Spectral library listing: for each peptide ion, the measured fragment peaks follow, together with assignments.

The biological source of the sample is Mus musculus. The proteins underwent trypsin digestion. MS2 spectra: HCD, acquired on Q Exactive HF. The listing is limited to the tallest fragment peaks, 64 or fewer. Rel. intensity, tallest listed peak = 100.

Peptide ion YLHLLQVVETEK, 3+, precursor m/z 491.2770
101.071 51 immonium Q
102.055 14 immonium E
110.072 40 immonium H
120.081 58
129.102 55 y1-H2O
130.086 37 y1-NH3
136.076 85 immonium Y
141.102 10
147.113 68 y1
169.098 18
169.134 19
171.149 11 int. VV-CO
183.113 10
187.108 36
196.145 11
197.129 37
199.144 10 int. VV
200.139 12
201.124 16 int. VE-CO
213.087 15 int. ET-H2O
223.155 14 int. LH-CO
229.117 19 int. VE
231.097 11 int. ET
240.134 12
242.150 11 int. LQ
249.160 10 a2
251.150 38 int. LH
258.145 23 y2-H2O
276.155 26 y2
301.320 31
306.697 38
315.204 33
329.207 17
330.166 10 int. VET
364.234 21 int. LHL
377.204 63 y3
384.723 12 b6²⁺
411.749 18
414.213 77 b3
470.223 14
481.780 22
482.275 11
488.235 43 y4-H2O
499.305 14 a4
506.245 94 y4
525.246 15
527.298 63 b4
551.788 15
587.304 11 y5-H2O
600.348 19
601.351 28
605.311 100 y5
612.382 11 a5
621.865 20
638.329 27
640.381 54 b5
704.380 55 y6
738.424 10
739.431 22
756.447 10
768.440 57 b6
815.421 18 y7-NH3
850.475 12 b7-NH3
867.510 20 b7
ID confidence: secure, 99%

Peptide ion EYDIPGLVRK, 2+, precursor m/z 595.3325
101.071 9
102.055 7 a1
104.053 4
110.072 14
120.081 13
129.102 19 y1-H2O
130.086 15 y1-NH3
136.076 38 immonium Y
143.118 40
147.113 23 y1
170.092 7
171.113 27
173.129 8
183.113 5
185.165 7
186.087 5
201.122 14
213.160 5
216.177 5
216.216 15
216.256 4
218.097 5
218.166 10
218.188 9
228.135 5
247.107 10
265.118 16 a2
275.102 20 b2-H2O
293.114 4 b2
301.330 9
310.176 4
321.155 9
335.222 14 y6²⁺
349.150 5
360.154 13
371.187 4
381.212 6
390.129 34 b3-H2O
408.139 17 b3
420.222 6
431.191 9
496.239 5
541.345 15
563.829 4
566.262 4
572.386 5 y5
585.819 7
586.326 8 p-H2O²⁺
652.413 5 y6-NH3
669.439 100 y6
740.360 23
741.363 40
782.521 6 y7
792.462 5
792.963 6
863.454 5
897.548 11 y8
904.422 6
961.445 4
962.436 6
1017.479 4
1018.468 31
1042.521 4
1089.506 16
ID confidence: secure, 99%

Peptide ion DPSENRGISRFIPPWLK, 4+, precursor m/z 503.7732
104.053 21
120.081 12 immonium F
125.071 11
129.103 37 y1-H2O
130.066 21
130.086 43 y1-NH3
136.076 9
147.113 57 y1
150.058 10
173.092 15
173.129 16
185.092 48 a2
201.123 37
213.087 14 b2
215.085 21
217.067 74
260.196 23 y2
284.163 33
286.122 13
300.063 9
301.317 21
302.171 26
304.131 25
320.694 10 y5²⁺
327.204 11
337.186 17
355.198 100
358.178 11
369.160 10
373.208 33
387.170 74
405.179 22
419.894 13
441.217 10
446.559 10
452.245 17
458.238 22 b12³⁺
468.228 16
475.016 31 y16⁴⁺
475.267 45 y16⁴⁺ 13C
486.239 31
495.262 11
528.647 17 y13³⁺
543.328 18 y4
571.656 13 y14³⁺
580.813 29
591.786 16
594.996 12
600.668 88 y15³⁺
603.997 13
629.342 27
633.018 12 y16³⁺
633.352 18 y16³⁺ 13C
634.332 12
640.378 16 y5
648.325 24
662.869 11
686.852 14 b12²⁺
756.907 20
770.904 41
805.427 15
813.450 15
819.428 21
827.441 21
ID confidence: secure, 99%

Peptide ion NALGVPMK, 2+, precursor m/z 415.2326
101.071 9
102.055 20
110.072 26
113.071 9
119.049 7
120.081 43
129.102 42 y1-H2O
130.086 26 y1-NH3
136.076 100
140.071 21
141.065 16
147.113 38 y1
157.133 12
158.092 45 a2
169.134 15
173.129 5
175.119 5
185.092 11
186.087 21 b2
197.129 9
201.106 8
207.114 7
213.087 7
218.044 17
218.071 5
218.150 6
229.100 13
231.098 5
237.122 11
240.134 6
260.197 5
278.152 8 y2
287.146 5
295.983 6
299.171 7 b3
309.678 5
330.702 6
336.120 6
344.978 7
366.222 19
375.206 83 y3
387.200 10
398.211 7
421.750 7
422.244 9
430.269 23
431.253 8
481.767 6
486.285 9
494.793 10
495.292 13
511.301 8
512.302 9
531.295 31 y5
545.815 8
546.310 5
568.284 8
622.833 8
631.353 6
631.839 6
644.381 22 y6
658.383 5
715.410 7 y7
725.397 9
ID confidence: secure, 99%

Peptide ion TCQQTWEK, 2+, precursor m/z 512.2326
101.071 42 immonium Q
102.055 17 immonium E
110.072 100
115.087 8
116.397 6
126.525 6
129.102 28 y1-H2O
130.086 13 y1-NH3
147.113 33 y1
159.092 16 immonium W
175.118 11
177.053 10
177.069 97 a2
187.124 7
201.123 11
205.064 32 b2
217.835 39
217.862 52
230.113 8
232.075 11
237.132 8
239.113 7
240.097 9
258.145 18 y2-H2O
272.663 8
276.154 21 y2
288.134 10
301.299 9
301.340 20
314.444 7
343.172 7
368.178 7
401.197 27 y6-H2O²⁺
404.726 10
431.206 9
462.234 26 y3
465.331 7
469.754 11
470.245 8
473.252 13
505.594 8
505.924 13
544.321 25
563.281 41 y4
572.316 18
588.292 11
594.298 23
595.300 26
643.391 14
671.383 25
674.315 22 y5-NH3
691.341 23 y5
723.341 10
724.342 24
801.385 14 y6-H2O
802.372 45 y6-NH3
803.366 8
819.393 25 y6
820.417 12
860.385 8
861.402 14
862.405 14
922.411 22 y7
ID confidence: secure, 99%

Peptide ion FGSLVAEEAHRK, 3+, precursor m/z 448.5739
102.055 6 immonium E
110.072 12 immonium H
120.081 100 immonium F
129.102 24 y1-H2O
130.087 12 y1-NH3
131.082 6
136.076 28
143.119 6
147.113 17 y1
159.077 6
173.128 17
175.119 5
177.103 8 a2
185.165 5
199.181 44
201.087 5
201.124 11
205.098 11 b2
215.140 12
217.195 43
227.175 17
235.145 11
240.134 16 int. GSL-H2O
243.134 10
258.145 15 int. GSL
292.129 6 b3
301.314 10
303.214 5 y2
315.702 5
344.018 5
360.030 8
361.027 17
362.026 29
401.750 6
420.723 13 y7²⁺
438.730 6
440.275 6 y3
470.257 14 y8²⁺
476.746 18
494.247 6 int. EAHR
503.252 16
511.307 8 y4
517.957 15
531.326 8
540.794 24
551.286 7
555.651 43
558.279 12
559.795 63
570.316 6 y10²⁺
571.836 8
589.817 8 y11-H2O²⁺
598.823 14 y11²⁺
607.830 5
608.339 6
616.338 21
622.329 18
640.352 9 y5
747.404 6
769.392 15 y6
840.431 26 y7
876.454 13
939.501 9 y8
1005.499 14
ID confidence: secure, 99%